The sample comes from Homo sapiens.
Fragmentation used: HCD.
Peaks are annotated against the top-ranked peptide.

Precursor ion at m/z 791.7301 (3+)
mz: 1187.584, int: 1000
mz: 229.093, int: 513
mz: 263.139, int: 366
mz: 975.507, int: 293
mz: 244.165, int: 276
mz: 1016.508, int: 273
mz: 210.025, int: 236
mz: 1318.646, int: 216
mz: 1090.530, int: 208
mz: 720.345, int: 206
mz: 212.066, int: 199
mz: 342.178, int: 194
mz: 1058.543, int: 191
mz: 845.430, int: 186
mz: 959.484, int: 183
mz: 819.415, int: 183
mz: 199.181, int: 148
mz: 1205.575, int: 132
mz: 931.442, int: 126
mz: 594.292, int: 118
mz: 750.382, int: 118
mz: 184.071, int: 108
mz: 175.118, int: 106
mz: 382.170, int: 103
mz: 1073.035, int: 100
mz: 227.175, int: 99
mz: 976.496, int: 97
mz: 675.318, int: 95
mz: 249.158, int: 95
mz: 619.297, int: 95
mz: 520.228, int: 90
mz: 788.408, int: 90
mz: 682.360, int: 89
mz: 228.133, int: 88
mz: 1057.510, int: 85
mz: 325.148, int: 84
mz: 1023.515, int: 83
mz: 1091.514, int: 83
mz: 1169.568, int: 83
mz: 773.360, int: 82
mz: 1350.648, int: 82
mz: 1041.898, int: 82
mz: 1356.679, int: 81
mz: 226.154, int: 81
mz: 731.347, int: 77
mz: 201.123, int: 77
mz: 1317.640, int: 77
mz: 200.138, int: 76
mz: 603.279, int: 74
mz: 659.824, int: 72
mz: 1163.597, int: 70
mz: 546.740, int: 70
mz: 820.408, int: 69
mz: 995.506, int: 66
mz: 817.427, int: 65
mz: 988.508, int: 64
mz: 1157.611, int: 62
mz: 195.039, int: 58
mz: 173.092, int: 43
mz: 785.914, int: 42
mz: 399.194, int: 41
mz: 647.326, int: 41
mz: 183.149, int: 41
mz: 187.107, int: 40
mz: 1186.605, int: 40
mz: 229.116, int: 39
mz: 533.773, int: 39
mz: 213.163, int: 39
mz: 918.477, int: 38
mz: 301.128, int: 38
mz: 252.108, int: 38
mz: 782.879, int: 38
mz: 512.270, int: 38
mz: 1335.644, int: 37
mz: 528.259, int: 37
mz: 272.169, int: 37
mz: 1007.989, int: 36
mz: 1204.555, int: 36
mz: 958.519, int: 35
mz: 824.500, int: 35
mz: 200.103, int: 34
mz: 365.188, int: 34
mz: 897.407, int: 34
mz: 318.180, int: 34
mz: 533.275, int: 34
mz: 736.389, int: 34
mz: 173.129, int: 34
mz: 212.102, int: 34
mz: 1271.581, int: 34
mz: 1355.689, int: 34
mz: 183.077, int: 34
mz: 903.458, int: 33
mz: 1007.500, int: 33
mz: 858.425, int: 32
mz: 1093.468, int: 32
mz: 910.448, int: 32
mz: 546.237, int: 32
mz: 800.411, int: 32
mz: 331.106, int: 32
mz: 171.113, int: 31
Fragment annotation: y1 +R = 175.12, y4 +NC(+57.02)A = 520.23, y5 +V = 619.30, y6 +T = 720.35, y7 +V = 819.42, y8 +V = 918.48, y9 +G = 975.51, y10 +N(+0.98) = 1090.53, y11 +P = 1187.58, y11 2+ = 594.29, y12 +Y = 1350.65, y16 2+ = 931.44, y18 2+ +GL = 1016.51, y19 2+ +L = 1073.04, b2 +NN = 229.09, b3 +L = 342.18, b4 +G = 399.19, b9 2+ = 512.27, b10 +Y = 1186.61, y4-NH3 2+ = 252.11, y18-H2O 2+ = 1007.50, y18-NH3 2+ = 1007.99, b2-NH3 = 212.07, b3-NH3 = 325.15, b4-NH3 = 382.17, b10-NH3 = 1169.57, b20-NH3 2+ = 1091.51, internal-LG = 171.11, internal-VT-CO = 173.13, internal-NL-CO = 200.14, internal-VT = 201.12, internal-NL = 228.13, internal-HY = 301.13, internal-GLF = 318.18, internal-INHY = 528.26
Likeliest peptide: NNLGLFINHYPN(+0.98)GVVTVNC(+57.02)AR 99%
PTMs: deamidation on N12 and carbamidomethylation on C19 | Calculated mass: 2372.1695 Da | Backbone bonds with an ion: 14 of 20 | Source protein: Periostin (POSTN, Q15063) | Protein positions: 190-210 | Neutral mass: 2372.168 Da